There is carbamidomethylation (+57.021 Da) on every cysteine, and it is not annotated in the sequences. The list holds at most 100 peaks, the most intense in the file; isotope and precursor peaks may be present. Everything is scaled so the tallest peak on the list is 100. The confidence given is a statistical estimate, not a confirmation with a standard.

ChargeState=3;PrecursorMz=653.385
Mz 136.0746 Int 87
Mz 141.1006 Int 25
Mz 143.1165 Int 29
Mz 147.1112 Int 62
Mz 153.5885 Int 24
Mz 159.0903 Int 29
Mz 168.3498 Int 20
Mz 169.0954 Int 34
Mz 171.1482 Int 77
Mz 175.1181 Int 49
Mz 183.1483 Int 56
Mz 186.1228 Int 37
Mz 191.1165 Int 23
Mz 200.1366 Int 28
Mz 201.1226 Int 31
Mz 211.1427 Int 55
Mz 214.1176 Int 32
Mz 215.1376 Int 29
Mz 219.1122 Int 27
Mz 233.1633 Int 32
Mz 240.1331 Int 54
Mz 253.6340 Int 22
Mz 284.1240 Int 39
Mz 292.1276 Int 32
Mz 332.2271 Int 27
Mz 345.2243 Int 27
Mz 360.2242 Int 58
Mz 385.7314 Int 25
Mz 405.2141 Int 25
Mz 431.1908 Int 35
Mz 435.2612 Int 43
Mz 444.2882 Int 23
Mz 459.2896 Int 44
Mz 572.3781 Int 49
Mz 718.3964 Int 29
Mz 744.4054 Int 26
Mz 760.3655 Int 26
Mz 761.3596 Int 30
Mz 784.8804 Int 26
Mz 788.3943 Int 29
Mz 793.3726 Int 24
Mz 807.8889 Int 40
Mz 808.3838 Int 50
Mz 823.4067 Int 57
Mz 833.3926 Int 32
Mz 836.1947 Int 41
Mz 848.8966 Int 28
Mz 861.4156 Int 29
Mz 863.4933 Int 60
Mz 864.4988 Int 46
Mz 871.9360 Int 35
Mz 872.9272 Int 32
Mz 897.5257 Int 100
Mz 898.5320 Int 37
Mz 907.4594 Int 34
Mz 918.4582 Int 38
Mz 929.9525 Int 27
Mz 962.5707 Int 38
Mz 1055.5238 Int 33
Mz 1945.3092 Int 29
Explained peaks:
| m/z | ion |
|---|---|
| 147.1112 | y1 +K |
| 360.2242 | y4 +GGV |
| 459.2896 | y5 +V |
| 572.3781 | y6 +L |
| 863.4933 | y8 +YQ |
| 962.5707 | y9 +V |
| 897.5257 | b9 |
| 214.1176 | VGG internal |
| 405.2141 | YQL internal |
| 136.0746 | imm. Y |
| 864.4988 | y8 13C |
| 898.5320 | b9 13C |
Assignment: VPYKGPLAAVVYQLVGGVK
Confidence: very likely
Theoretical neutral mass: 1957.1401 Da; Cleavages seen: 7 of 18; Protein: Inosine-5'-monophosphate dehydrogenase (guaB, A0A0K2G9X3); Taxon: Nitrospira moscoviensis; Neutral mass: 1957.133 Da; Stretches of unproven order: V1-A9, Y12-Q13, G16-V18

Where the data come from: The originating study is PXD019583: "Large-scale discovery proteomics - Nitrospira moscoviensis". The sample is from Nitrospira moscoviensis. Conditions of this sample: run type: fraction series; strain: M-1; genome: NZ_CP011801.1; material: cells; medium: NOB mineral salts medium with nitrite; setting: membrane bioreactor, steady state; extract: soluble protein fraction, high pH reversed-phase fractionated; fraction: high pH fraction 8. Proteolysis was carried out with trypsin. MS used: Q Exactive.